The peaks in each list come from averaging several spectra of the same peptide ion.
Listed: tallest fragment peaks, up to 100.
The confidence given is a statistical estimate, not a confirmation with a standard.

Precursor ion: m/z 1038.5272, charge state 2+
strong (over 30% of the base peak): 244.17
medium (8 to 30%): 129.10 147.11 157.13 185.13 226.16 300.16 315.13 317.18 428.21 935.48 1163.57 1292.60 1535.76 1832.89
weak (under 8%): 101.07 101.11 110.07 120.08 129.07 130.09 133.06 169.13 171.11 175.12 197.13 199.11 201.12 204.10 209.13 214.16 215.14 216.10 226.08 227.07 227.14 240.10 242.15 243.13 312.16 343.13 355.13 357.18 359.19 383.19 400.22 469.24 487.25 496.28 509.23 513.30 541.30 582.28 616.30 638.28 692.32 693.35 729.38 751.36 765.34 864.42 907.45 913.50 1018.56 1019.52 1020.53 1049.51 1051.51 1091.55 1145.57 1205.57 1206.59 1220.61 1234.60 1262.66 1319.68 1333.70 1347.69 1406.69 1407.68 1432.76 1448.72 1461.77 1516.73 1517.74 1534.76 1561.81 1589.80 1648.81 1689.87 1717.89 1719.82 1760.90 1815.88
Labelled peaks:
m/z 101.07: immonium Q
m/z 101.11: immonium K
m/z 129.10: y1-H2O
m/z 130.09: y1-NH3
m/z 147.11: y1
m/z 157.13: a2
m/z 171.11: internal AV
m/z 185.13: b2
m/z 201.12: internal IS
m/z 214.16: internal QI-CO
m/z 215.14: internal LE-CO
m/z 226.16: y2-H2O
m/z 227.14: y2-NH3
m/z 242.15: internal QI
m/z 243.13: internal LE
m/z 244.17: y2
m/z 300.16: b3
m/z 315.13: internal ADQ
m/z 357.18: internal DQI
m/z 359.19: y3
m/z 400.22: a4
m/z 428.21: b4
m/z 469.24: y4-H2O
m/z 487.25: y4
m/z 513.30: a5
m/z 541.30: b5
m/z 616.30: y5
m/z 729.38: y6
m/z 913.50: y8
m/z 1163.57: b11
m/z 1206.59: a12
m/z 1234.60: b12
m/z 1262.66: y11
m/z 1319.68: a13
m/z 1333.70: y12
m/z 1347.69: b13
m/z 1448.72: y13
m/z 1517.74: y14-H2O
m/z 1535.76: y14
m/z 1561.81: a15
m/z 1589.80: b15
m/z 1832.89: b17
Candidate: IADQISDAVLDAILEQDPK with a sodium ion in place of a proton (+21.982 Da); the site is not settled (secure)
Protein's organism: Escherichia coli

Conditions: The analysed material came from Escherichia coli. These are HCD spectra.